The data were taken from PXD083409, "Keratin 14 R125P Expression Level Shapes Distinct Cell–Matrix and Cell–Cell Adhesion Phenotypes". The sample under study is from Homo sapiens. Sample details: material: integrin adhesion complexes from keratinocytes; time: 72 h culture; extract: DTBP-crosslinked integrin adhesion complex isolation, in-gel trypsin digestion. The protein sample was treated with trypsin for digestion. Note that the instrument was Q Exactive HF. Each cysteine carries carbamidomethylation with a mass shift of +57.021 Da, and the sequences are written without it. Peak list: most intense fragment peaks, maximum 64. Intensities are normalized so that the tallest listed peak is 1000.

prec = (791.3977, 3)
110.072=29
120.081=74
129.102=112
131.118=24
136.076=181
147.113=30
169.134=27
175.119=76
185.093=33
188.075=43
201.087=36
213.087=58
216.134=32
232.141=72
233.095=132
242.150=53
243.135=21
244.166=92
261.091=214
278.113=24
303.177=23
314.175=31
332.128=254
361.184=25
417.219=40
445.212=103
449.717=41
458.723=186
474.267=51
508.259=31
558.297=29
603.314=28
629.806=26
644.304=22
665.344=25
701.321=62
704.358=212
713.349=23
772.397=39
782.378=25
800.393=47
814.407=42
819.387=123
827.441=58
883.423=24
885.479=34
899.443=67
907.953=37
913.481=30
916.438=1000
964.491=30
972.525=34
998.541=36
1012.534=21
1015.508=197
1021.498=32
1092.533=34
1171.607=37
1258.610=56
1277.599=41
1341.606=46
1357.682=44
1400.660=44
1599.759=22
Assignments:
175.119 → y1
232.141 → y2
361.184 → y3
474.267 → y4
603.314 → y5
704.358 → y6
819.387 → y7
916.438 → y8
458.723 → y8²⁺
1015.508 → y9
508.259 → y9²⁺
1171.607 → y11
1400.660 → y14
1599.759 → y16
800.393 → y16²⁺
907.953 → y18²⁺
964.491 → y19²⁺
261.091 → b2
332.128 → b3
445.212 → b4
558.297 → b5
972.525 → b9
1258.610 → b13
629.806 → b13²⁺
1357.682 → b14
449.717 → y8-H2O²⁺
899.443 → y18-NH3²⁺
827.441 → b8-NH3
233.095 → a2
417.219 → a4
185.093 → int. PD-CO
201.087 → int. EA
213.087 → int. PD
216.134 → int. SK
243.135 → int. EL
Possible sequences:
  MEALISKAQGGDGVVPDTELEGR, 99%
Molecular formula: C99H166N28O37S
Calculated monoisotopic mass: 2371.1689 Da
Precursor mass error: +1.0 ppm
Protein's organism: Homo sapiens
Measured neutral mass: 2371.171 Da
Stretches of unproven order: M1-E2, S6-K7, A8-Q9, G10-D12